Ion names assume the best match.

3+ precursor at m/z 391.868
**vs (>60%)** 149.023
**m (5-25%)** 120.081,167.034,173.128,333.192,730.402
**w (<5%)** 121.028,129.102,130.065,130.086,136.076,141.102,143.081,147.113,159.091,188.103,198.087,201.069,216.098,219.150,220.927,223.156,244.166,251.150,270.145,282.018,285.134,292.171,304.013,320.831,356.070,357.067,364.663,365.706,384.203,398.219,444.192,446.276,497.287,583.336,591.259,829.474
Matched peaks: 147.11 y1+; 333.19 y2+; 446.28 y3+; 583.34 y4+; 292.17 y4++; 730.40 y5+; 365.71 y5++; 829.47 y6+; 444.19 b4+; 591.26 b5+; 364.66 b6++; 129.10 y1-H2O+; 130.09 y1-NH3+; 198.09 b2-CH4SO+; 384.20 internal-VFH; 398.22 internal-FHI; 497.29 internal-VFHI; 120.08 imm. F; 159.09 imm. W
Possible identities: {"M[Oxidation]NT[Dehydrated]VFHIWK": "strong, 85%", "none of these": "very weak, 15%"}
Backbone bonds with an ion: 6 of 8
Protein match: Protein NipSnap homolog 3A (NIPSNAP3A, Q9UFN0)
Residues: 81-89
Taxon: Homo sapiens
Precursor neutral mass: 1172.582 Da
Order not fixed by the main ion series: M1-T3

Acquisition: Organism(s): Homo sapiens. Experimental condition: material: oocyte (single cell); time: metaphase II; treatment: in vitro maturation. Protease for the digest: trypsin. How were the spectra acquired? On Q Exactive HF, using HCD.